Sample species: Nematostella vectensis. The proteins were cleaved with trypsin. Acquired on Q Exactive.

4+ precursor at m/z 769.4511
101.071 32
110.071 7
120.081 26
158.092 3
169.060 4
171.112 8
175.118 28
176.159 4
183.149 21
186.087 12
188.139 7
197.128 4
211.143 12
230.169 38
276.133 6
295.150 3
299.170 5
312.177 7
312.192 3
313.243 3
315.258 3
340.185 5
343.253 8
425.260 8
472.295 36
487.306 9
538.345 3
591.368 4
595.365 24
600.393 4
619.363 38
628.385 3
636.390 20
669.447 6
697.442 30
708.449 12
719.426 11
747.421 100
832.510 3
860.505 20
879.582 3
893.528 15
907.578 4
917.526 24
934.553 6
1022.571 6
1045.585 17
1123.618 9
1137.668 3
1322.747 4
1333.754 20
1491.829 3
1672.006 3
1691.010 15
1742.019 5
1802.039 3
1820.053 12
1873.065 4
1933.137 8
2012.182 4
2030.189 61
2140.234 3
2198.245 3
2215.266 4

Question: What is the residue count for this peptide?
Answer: Peptide length = 23 residues.

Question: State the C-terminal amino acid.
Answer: R = arginine.

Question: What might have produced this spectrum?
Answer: {"[+229.1629]-LEFQLGQPLEK[+229.1629]PLTEGQLGILHR": "high"}

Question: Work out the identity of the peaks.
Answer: {"101.071": "imm Q", "110.071": "imm H", "120.081": "imm F", "158.092": "y(1)-NH3", "171.112": "internal LG", "175.118": "y(1)", "183.149": "internal PL-CO", "186.087": "internal GQ", "211.143": "internal PL", "230.169": "whole tag", "276.133": "internal FQ", "295.150": "y(2)-NH3", "299.170": "internal QLG", "312.177": "y(2)", "312.192": "internal PLT", "315.258": "a(1)", "340.185": "internal PLE", "343.253": "b(1)", "425.260": "y(3)", "472.295": "b(2)", "487.306": "internal EK[+229.1629]", "538.345": "y(4)", "591.368": "a(3)", "595.365": "y(5)", "600.393": "internal LEK[+229.1629]", "619.363": "b(3)", "669.447": "internal K[+229.1629]PLT", "697.442": "internal PLEK[+229.1629]", "708.449": "y(6)", "719.426": "a(4)", "747.421": "b(4)", "832.510": "a(5)", "860.505": "b(5)", "893.528": "y(8)", "907.578": "internal PLEK[+229.1629]PL", "917.526": "b(6)", "1022.571": "y(9)", "1045.585": "b(7)", "1123.618": "y(10)", "1333.754": "y(12)", "1691.010": "y(13)", "1742.019": "b(11)", "1802.039": "y(14)-H2O", "1820.053": "y(14)", "1933.137": "y(15)", "2012.182": "y(16)-H2O", "2030.189": "y(16)", "2140.234": "y(17)-H2O", "2198.245": "y(18)-NH3", "2215.266": "y(18)"}

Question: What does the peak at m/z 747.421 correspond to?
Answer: m/z 747.421 corresponds to b(4), i.e. the first 4 residues (LEFQ), charge 1+.

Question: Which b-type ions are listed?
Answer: b1, b2, b3, b4, b5, b6, b7 and b11.

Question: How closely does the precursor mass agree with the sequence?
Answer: The error is +1.9 ppm relative to the theoretical m/z of 769.4496.

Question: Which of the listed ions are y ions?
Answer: y1, y2, y3, y4, y5, y6, y8, y9, y10, y12, y13, y14, y15, y16 and y18.